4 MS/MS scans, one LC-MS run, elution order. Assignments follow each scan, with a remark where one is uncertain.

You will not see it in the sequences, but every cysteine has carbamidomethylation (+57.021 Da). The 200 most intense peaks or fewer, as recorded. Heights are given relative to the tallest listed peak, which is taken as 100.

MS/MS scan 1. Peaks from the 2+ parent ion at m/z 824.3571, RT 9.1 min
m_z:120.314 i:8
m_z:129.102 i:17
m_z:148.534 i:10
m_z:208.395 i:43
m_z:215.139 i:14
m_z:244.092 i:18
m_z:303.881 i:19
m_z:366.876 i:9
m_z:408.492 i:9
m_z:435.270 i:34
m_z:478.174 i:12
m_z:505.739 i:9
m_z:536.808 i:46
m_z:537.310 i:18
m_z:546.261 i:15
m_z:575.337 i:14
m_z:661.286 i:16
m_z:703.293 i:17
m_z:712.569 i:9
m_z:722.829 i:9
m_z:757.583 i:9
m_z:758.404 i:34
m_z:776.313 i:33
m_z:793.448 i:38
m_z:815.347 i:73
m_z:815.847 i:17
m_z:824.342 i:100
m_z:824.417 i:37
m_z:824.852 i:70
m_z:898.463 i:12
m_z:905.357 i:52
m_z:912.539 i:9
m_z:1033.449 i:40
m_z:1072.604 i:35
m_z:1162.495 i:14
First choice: EINEEKEDDEQNR - near certain
Modifications: none
Chemical formula: C64H102N20O31
Calculated mass: 1646.7020 Da
Explained intensity: 34%
Backbone bonds with an ion: 7 of 12
Protein: Palmdelphin (PALMD, Q9NP74)
Observed mass: 1646.700 Da
Stretches of unproven order: E1-I2, N3-E4, E10-R13
Ions assigned: p-H2O++ = 815.347; y7 = 905.357; y8 = 1033.449; y6 = 776.313; internal NE = 244.092; y11++ = 703.293; p-H2O++ iso1 = 815.847; y5 = 661.286; y4 = 546.261; y9 = 1162.495; a2 = 215.139

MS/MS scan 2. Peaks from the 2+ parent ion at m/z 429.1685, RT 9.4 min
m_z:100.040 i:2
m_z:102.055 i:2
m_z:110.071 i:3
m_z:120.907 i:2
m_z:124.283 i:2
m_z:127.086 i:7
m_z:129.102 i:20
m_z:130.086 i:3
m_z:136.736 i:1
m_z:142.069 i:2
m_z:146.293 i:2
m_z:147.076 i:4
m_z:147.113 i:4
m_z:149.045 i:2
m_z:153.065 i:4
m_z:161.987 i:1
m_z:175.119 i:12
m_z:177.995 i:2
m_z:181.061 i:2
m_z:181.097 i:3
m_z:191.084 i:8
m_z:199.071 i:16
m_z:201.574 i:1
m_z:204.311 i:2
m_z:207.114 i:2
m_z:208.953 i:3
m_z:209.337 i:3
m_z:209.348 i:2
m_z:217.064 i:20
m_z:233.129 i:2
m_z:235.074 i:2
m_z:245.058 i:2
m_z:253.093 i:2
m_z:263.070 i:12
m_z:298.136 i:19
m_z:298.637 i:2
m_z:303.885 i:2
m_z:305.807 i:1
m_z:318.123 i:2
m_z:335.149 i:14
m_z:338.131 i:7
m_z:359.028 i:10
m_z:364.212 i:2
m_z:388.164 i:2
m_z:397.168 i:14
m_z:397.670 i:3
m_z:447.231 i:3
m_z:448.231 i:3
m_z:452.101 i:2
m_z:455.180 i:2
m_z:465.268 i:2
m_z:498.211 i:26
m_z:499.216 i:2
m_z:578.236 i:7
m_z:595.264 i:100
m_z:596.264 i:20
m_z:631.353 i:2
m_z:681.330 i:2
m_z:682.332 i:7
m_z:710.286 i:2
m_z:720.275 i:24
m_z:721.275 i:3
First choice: unknown
Observed mass: 856.322 Da

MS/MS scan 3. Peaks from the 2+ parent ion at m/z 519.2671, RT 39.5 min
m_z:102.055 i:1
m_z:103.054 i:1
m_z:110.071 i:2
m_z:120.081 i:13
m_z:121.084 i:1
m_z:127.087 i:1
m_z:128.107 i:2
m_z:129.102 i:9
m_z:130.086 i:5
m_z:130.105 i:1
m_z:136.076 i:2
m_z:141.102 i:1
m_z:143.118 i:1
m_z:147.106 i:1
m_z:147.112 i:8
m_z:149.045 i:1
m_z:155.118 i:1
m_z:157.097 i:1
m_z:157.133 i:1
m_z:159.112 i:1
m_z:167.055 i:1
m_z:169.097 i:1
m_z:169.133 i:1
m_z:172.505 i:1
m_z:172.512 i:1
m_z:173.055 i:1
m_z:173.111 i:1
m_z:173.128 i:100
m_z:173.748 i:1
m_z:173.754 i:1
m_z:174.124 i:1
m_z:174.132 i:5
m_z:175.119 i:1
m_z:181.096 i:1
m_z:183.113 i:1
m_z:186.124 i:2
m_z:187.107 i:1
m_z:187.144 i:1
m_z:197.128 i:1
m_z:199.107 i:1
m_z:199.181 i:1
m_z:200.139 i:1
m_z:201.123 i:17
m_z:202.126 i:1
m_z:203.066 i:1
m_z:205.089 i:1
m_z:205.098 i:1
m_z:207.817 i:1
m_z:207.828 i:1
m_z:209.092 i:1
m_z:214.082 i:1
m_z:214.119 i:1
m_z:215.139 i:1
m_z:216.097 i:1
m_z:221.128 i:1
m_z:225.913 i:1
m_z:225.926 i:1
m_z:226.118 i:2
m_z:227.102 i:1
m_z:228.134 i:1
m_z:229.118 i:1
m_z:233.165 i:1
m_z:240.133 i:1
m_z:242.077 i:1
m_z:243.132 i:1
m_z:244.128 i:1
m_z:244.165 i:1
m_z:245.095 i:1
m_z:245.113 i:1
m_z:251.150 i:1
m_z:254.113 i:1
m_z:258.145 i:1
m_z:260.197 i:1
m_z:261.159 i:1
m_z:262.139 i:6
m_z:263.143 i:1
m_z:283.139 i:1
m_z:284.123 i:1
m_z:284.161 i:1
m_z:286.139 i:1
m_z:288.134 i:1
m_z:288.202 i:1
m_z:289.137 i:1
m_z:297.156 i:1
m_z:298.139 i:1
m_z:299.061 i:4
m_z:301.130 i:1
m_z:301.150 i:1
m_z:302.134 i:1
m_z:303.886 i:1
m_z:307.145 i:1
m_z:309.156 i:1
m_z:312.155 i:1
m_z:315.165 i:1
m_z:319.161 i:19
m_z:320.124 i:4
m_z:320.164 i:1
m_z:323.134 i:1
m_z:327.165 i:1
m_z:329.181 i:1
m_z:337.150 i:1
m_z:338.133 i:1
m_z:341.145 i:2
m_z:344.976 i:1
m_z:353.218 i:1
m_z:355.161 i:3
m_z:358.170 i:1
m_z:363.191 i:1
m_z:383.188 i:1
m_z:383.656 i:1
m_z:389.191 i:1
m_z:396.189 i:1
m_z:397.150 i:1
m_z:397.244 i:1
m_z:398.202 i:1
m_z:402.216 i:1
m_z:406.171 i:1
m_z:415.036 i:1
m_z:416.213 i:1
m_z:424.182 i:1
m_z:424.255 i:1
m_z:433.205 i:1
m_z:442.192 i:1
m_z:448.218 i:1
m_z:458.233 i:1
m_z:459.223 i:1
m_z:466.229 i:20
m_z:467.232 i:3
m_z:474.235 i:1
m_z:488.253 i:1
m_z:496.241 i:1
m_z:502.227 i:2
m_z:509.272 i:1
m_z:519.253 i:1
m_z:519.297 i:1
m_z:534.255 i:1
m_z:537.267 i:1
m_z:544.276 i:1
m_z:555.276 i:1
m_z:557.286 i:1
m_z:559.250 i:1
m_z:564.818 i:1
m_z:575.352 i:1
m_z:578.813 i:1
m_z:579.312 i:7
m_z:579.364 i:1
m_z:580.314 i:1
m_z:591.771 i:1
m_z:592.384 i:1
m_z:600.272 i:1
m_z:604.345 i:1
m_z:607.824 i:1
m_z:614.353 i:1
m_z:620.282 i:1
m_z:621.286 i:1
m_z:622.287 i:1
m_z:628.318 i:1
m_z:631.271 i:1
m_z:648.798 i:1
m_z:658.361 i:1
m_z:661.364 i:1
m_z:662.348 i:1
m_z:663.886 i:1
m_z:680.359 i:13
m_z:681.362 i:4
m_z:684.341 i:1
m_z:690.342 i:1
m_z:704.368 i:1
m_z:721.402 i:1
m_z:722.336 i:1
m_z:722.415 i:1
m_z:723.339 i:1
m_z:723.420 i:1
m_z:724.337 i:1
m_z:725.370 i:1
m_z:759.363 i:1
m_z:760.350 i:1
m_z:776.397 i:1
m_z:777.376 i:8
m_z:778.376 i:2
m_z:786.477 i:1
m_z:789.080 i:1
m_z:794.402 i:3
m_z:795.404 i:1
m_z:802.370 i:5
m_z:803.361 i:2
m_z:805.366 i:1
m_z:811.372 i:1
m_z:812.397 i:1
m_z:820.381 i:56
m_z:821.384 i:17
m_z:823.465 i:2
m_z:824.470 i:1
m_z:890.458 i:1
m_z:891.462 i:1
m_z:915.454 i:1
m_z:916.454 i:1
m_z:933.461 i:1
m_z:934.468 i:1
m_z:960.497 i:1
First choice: not identified
Observed mass: 1036.520 Da

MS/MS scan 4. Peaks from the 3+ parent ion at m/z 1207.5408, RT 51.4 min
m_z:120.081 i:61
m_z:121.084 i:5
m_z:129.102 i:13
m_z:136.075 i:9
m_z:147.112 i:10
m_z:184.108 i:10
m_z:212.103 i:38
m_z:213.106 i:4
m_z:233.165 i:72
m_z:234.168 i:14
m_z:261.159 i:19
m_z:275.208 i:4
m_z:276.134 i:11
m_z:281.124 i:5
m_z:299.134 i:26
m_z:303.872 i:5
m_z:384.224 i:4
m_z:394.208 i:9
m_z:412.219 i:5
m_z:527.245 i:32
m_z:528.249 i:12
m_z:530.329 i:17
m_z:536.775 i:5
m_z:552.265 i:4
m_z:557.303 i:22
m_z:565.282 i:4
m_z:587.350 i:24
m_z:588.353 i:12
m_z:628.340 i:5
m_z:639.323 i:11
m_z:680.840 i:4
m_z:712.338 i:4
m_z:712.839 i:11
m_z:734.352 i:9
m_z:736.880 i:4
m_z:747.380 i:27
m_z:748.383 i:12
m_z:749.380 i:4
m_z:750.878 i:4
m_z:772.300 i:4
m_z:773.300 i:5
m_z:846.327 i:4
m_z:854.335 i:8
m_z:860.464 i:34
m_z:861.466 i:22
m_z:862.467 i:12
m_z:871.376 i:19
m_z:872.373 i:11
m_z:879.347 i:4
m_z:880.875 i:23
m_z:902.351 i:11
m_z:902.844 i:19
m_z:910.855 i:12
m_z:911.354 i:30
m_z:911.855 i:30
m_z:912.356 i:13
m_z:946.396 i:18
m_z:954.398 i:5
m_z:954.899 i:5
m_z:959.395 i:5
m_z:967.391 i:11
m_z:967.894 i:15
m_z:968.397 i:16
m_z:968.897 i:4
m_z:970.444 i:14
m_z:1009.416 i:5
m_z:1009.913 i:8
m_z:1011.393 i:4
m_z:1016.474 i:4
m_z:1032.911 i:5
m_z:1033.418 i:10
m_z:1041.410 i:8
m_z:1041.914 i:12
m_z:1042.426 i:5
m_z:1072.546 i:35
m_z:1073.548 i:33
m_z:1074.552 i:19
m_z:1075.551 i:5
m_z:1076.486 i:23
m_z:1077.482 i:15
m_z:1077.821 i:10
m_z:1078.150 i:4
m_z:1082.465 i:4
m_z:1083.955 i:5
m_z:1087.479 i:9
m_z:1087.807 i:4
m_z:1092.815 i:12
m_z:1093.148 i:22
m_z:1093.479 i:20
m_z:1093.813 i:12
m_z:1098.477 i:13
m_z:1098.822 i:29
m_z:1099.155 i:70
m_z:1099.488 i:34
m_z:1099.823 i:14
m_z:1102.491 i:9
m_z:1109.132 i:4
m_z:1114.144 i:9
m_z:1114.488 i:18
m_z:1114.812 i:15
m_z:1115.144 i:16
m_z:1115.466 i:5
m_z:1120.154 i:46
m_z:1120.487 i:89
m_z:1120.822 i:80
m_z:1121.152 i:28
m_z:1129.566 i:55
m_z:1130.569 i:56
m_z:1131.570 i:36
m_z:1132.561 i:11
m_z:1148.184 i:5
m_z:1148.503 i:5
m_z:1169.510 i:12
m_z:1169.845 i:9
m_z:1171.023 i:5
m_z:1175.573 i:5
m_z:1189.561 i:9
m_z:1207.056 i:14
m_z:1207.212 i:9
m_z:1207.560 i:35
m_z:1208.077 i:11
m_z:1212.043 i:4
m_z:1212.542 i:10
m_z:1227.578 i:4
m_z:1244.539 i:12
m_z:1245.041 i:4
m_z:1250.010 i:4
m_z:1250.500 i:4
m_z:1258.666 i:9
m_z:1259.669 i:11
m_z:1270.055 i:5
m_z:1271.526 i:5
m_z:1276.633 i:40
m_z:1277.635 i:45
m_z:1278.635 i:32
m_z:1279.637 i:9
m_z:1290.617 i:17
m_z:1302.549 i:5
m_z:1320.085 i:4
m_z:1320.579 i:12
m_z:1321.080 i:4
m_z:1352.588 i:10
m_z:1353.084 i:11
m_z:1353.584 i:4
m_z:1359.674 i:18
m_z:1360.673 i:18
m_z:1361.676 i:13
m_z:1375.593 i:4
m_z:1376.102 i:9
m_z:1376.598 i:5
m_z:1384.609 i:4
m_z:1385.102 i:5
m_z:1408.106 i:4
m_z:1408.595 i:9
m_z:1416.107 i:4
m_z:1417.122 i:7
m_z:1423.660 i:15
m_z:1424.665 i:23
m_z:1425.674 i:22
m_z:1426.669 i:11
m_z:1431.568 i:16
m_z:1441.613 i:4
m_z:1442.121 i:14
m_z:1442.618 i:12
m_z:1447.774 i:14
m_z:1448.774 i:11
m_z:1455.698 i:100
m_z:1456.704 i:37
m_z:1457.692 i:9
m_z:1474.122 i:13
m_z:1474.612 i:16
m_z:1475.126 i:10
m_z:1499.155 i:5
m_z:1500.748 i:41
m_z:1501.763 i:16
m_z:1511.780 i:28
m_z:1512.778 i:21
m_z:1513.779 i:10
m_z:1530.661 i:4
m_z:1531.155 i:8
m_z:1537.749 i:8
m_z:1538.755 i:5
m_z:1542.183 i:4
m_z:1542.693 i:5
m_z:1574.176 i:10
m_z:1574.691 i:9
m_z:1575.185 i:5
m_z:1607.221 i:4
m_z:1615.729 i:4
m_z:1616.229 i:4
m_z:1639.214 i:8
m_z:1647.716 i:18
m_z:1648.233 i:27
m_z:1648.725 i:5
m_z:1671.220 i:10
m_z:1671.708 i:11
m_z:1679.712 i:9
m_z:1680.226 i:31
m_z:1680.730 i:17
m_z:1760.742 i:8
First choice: unknown
Observed mass: 3619.601 Da

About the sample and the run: Source organism: Homo sapiens. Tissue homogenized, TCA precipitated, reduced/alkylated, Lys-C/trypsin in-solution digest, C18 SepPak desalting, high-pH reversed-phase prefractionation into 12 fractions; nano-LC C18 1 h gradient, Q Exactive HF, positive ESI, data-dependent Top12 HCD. The protein sample was treated with trypsin for digestion. The fragments were produced by HCD.